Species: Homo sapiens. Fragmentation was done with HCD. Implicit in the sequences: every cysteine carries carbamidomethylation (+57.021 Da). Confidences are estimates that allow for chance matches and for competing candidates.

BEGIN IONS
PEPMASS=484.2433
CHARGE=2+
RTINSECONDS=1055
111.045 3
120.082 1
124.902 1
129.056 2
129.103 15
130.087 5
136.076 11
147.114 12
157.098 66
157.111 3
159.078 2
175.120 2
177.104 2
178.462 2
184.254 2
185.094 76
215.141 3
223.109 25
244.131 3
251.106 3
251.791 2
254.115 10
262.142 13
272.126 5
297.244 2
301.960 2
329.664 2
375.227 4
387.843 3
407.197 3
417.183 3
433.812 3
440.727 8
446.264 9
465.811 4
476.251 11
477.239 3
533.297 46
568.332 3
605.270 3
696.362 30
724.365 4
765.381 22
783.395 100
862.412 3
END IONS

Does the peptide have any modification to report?
Negative.

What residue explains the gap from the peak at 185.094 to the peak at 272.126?
The gap amounts to 87.032; the matching residue is serine (S) at residue mass 87.032.

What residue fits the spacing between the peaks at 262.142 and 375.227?
Spacing 113.085 -> leucine or isoleucine (L/I), residue mass 113.084.

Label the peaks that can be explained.
- y1-H2O, 129.10
- y1-NH3, 130.09
- immonium Y, 136.08
- y1, 147.11
- a2, 157.10
- int SA, 159.08
- b2, 185.09
- int SY-CO, 223.11
- a3, 244.13
- int SY, 251.11
- b3-H2O, 254.12
- y2, 262.14
- b3, 272.13
- y3, 375.23
- b4-H2O, 417.18
- y8²⁺, 440.73
- y4, 446.26
- y5, 533.30
- y6, 696.36
- y7-H2O, 765.38
- y7, 783.40

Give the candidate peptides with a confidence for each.
SPSYSALDK
Reliability: 99%
Other candidates: none in contention

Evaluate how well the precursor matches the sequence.
The error is +6.4 ppm, given a calculated m/z of 484.2402.

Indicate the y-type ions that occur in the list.
y1, y2, y3, y4, y5, y6, y7 and y8.

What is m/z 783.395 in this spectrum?
Assignment for m/z 783.395: y7, i.e. the last 7 residues (SYSALDK), charge 1+.